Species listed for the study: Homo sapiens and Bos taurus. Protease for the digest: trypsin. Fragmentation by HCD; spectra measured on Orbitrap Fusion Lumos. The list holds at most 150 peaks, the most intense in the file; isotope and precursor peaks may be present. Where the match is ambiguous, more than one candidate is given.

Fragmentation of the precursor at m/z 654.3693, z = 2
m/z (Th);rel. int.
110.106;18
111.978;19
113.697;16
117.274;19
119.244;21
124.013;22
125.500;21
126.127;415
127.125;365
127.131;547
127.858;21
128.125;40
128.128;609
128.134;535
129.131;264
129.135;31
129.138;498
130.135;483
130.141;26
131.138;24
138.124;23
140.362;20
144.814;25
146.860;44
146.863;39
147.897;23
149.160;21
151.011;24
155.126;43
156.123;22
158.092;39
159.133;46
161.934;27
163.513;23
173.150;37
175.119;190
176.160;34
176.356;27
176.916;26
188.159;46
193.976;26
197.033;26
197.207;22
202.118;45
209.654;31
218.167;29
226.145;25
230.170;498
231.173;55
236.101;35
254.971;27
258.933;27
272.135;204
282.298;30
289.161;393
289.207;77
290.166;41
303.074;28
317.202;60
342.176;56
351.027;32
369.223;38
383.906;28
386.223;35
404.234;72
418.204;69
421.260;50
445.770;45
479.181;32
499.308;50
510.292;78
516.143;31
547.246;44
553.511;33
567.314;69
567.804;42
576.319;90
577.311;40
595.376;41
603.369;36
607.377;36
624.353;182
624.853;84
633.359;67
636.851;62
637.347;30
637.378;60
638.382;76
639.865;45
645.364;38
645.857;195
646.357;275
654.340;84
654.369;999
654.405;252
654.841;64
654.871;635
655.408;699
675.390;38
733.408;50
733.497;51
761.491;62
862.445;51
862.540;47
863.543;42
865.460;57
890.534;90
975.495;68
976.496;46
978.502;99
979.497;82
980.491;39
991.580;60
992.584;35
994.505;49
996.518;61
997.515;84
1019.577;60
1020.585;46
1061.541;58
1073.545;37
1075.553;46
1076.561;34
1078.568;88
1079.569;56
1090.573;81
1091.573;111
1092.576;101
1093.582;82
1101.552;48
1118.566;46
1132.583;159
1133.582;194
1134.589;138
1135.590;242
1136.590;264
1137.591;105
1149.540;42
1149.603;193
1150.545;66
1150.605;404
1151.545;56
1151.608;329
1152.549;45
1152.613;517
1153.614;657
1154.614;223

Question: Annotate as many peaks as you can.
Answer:
175.119 → y1 +R
289.161 → y2 +N
418.204 → y3 +E
547.246 → y4 +E
317.202 → b1 +[TMT6plex]-S
404.234 → b2 +S
761.491 → b3 +K[TMT6plex]
890.534 → b4 +E
445.770 → b4++
1019.577 → b5 +E
510.292 → b5++
567.314 → b6++ +N
158.092 → y1-NH3
272.135 → y2-NH3
386.223 → b2-H2O
289.207 → a1
733.497 → a3
862.540 → a4
991.580 → a5
645.364 → precursor-H2O++
645.857 → precursor-NH3++
654.369 → precursor++
230.170 → tag ion
126.127 → tag reporter
127.125 → tag reporter
127.131 → tag reporter
128.125 → tag reporter
128.128 → tag reporter
128.134 → tag reporter
129.131 → tag reporter
129.135 → tag reporter
129.138 → tag reporter
130.135 → tag reporter
130.141 → tag reporter
131.138 → tag reporter
231.173 → tag ion iso1
290.166 → y2 iso1
646.357 → precursor-NH3++ iso1
654.871 → precursor++ iso1
863.543 → a4 iso1
992.584 → a5 iso1
1020.585 → b5 iso1

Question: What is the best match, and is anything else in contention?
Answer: [TMT6plex]-SSK[TMT6plex]EENR
Estimated confidence: 0.99

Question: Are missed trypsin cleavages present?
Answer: Missed cleavage count: 1; located after K3.